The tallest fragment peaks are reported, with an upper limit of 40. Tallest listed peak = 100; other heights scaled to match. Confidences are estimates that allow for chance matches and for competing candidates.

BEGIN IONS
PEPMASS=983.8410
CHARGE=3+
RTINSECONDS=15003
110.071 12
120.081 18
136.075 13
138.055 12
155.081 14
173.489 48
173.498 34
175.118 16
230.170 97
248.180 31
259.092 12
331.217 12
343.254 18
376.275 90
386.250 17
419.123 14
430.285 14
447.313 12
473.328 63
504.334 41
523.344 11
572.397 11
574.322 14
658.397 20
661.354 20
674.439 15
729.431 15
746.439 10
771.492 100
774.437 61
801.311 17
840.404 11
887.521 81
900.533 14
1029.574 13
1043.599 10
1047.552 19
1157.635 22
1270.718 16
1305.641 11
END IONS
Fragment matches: {"771.49": "y5", "230.17": "intact tag", "376.28": "y1", "887.52": "b6", "774.44": "b5", "504.33": "y2", "1157.64": "y9", "661.35": "b4", "1047.55": "b7", "386.25": "y5^2", "1270.72": "y10", "674.44": "y4", "155.08": "PG internal", "419.12": "C(+57.02)EE internal", "900.53": "y6", "574.32": "b3", "1029.57": "y7", "259.09": "EE internal", "1305.64": "b9", "746.44": "a5"}
Putative peptide: (+229.16)-ALC(+57.02)SLIC(+57.02)EEM(+15.99)NILGAEEPGIQK(+229.16)
Chance of being right: 0.98
Mods: a TMT 6/10/11-plex tag on the N-terminus, carbamidomethylation on C3, carbamidomethylation on C7, oxidation on M10 and a TMT 6/10/11-plex tag on K22
Elemental formula: C120[13C]8H215N29[15N]2O41S3
Monoisotopic mass: 2948.5063 Da
Precursor error: -1.7 ppm
Matched intensity: 63%
Backbone bonds with an ion: 14 of 21
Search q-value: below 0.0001
Observed mass: 2948.501 Da

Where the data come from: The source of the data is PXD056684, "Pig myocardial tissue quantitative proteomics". The sample analysed here came from Sus scrofa domesticus. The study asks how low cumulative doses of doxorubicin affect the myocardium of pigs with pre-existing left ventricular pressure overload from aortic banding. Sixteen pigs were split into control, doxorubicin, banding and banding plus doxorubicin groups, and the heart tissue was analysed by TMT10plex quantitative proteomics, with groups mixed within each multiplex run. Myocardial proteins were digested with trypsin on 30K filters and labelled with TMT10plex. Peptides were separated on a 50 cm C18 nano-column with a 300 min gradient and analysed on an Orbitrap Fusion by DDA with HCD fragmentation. Experimental condition: strain: Large White; material: myocardial tissue. Enzyme used for proteolysis: trypsin. Mass spectrometer: Orbitrap Fusion. Fragmentation method: HCD.